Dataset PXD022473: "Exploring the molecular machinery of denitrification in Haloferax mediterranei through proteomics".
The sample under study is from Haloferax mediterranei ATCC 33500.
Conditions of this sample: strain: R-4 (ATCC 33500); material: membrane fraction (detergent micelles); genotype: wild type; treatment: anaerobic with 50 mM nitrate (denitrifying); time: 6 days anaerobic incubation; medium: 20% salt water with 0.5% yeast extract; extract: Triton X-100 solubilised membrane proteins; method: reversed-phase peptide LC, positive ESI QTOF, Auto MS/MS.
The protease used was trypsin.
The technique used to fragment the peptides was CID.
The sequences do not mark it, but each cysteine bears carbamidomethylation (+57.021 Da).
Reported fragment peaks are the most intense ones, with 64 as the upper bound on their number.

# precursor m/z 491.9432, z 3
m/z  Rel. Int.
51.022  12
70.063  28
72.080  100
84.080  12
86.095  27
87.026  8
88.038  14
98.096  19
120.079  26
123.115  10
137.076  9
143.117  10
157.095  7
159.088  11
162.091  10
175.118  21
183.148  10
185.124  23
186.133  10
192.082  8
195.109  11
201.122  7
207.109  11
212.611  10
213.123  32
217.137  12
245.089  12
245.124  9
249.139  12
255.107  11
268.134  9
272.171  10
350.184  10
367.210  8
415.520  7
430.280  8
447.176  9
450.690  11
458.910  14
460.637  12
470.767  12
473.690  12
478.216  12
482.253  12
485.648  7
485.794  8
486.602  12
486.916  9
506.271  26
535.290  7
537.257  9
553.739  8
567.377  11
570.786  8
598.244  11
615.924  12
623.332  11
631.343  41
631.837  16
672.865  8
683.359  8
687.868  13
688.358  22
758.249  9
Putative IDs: unassigned
Measured neutral mass: 1472.808 Da